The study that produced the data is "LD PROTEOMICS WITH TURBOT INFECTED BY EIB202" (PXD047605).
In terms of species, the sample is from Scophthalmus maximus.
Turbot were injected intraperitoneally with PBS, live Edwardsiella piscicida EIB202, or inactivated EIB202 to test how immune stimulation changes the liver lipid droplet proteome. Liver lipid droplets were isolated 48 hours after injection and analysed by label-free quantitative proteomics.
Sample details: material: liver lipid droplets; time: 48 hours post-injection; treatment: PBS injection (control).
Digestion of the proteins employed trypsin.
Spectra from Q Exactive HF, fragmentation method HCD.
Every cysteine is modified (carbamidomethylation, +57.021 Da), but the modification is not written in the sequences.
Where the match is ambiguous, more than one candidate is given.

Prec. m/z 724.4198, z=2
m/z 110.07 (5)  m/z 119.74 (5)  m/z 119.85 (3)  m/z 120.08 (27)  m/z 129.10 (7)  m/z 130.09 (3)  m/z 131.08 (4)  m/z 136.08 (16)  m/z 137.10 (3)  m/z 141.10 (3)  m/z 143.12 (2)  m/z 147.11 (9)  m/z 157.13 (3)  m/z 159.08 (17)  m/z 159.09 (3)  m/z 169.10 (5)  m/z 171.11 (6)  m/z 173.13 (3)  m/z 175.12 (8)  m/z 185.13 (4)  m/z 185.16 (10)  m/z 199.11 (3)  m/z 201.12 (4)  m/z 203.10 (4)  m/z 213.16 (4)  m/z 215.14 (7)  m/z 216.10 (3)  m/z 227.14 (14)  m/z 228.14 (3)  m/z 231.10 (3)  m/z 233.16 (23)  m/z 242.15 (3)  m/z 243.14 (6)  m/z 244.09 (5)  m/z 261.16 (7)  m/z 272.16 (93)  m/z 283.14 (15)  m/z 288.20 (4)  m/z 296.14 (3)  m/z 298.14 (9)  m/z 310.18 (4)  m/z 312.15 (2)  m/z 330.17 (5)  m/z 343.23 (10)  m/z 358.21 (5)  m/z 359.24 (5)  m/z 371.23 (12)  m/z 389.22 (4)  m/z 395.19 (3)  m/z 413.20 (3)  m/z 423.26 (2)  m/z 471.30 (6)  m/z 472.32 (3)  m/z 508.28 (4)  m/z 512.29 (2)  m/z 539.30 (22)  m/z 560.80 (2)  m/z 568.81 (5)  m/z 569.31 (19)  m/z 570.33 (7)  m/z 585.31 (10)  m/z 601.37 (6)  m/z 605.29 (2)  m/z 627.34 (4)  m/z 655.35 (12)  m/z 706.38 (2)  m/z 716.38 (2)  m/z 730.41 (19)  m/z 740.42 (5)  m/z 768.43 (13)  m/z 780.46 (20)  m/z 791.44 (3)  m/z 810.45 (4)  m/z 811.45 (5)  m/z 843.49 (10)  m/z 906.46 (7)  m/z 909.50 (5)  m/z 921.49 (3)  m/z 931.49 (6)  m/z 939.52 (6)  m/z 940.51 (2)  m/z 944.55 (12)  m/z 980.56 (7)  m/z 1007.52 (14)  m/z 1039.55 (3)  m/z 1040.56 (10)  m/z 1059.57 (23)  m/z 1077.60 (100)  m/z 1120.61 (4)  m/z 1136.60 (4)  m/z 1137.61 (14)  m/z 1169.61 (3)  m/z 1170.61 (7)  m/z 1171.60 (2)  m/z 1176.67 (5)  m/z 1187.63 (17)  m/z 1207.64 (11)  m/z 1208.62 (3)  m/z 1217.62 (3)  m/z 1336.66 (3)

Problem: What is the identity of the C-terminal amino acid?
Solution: K (lysine).

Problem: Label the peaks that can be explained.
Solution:
147.11	y1 +K
310.18	y2 +Y
423.26	y3 +I
570.33	y4 +F
780.46	y6 +PI
909.50	y7 +E
1077.60	y9 +PA
539.30	y9++
1176.67	y10 +V
159.08	b2 +SA
272.16	b3 +L
371.23	b4 +V
129.10	y1-H2O
130.09	y1-NH3
131.08	a2
343.23	a4
141.10	int(PA-CO)
157.13	int(AL-CO)
169.10	int(PA)
185.13	int(AL)
185.16	int(LV-CO)
213.16	int(LV)
233.16	int(IF-CO)
261.16	int(IF)
298.14	int(PAE)
358.21	int(PIF)
395.19	int(PAEP)
471.30	int(PIFI)
508.28	int(PAEPI)
655.35	int(PAEPIF)
120.08	imm F
136.08	imm Y

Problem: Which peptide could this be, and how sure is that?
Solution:
1) SALVPAEPIFIYK - 90%

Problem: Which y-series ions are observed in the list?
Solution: y1, y2, y3, y4, y6, y7, y9 and y10.

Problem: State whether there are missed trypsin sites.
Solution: Missed sites: 0.